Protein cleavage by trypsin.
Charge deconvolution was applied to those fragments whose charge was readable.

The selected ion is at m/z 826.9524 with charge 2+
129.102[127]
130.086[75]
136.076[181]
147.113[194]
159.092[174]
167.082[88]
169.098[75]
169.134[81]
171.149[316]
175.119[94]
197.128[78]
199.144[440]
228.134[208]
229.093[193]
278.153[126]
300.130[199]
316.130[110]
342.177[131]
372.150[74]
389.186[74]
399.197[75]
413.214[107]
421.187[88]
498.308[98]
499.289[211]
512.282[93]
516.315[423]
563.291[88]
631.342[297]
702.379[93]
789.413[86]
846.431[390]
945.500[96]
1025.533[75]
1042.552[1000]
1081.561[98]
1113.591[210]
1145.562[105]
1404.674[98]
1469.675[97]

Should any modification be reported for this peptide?
Yes - deamidation on N12.

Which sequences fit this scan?
VVLNNAPVGSAN[Deamidated]QQIK
Confidence in the match: very strong, 99%
Not ruled out: none close

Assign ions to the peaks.
y1 147.113; y4 516.315; y5 631.342; y6 702.379; y7 789.413; y8 846.431; y9 945.500; y10 1042.552; y11 1113.591; b2 199.144; y1-H2O 129.102; y1-NH3 130.086; y4-H2O 498.308; y4-NH3 499.289; y10-NH3 1025.533; a2 171.149; internal AP 169.098; internal PV-CO 169.134; internal PV 197.128; internal LN 228.134; internal NN 229.093; internal NNA 300.130; internal LNN 342.177; internal N[Deamidated]QQ 372.150; internal LNNA 413.214